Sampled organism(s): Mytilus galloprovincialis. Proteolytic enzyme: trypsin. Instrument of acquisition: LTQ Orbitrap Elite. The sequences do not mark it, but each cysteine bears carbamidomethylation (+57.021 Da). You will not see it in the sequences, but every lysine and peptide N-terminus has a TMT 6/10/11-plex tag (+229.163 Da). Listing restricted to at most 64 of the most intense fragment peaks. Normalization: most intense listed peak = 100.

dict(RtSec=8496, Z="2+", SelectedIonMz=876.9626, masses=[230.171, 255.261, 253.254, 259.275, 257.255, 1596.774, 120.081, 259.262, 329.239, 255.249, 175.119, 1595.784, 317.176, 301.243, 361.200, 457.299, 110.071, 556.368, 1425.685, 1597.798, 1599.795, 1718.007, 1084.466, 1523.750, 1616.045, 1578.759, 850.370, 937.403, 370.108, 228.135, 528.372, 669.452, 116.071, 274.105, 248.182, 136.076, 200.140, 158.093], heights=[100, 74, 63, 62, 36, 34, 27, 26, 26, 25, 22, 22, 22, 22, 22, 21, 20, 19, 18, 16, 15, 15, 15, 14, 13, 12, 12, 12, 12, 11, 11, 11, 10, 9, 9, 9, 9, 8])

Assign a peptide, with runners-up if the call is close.
VQVLFSSSGEEWR, probability 99%

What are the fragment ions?
175.12 y_1 +R | 361.20 y_2 +W | 850.37 y_7 | 937.40 y_8 +S | 1084.47 y_9 +F | 329.24 b_1 +V | 457.30 b_2 +Q | 556.37 b_3 +V | 669.45 b_4 +L | 158.09 y_1-NH3 | 301.24 a_1 | 528.37 a_3 | 274.11 internal SGE | 120.08 immonium F | 230.17 whole tag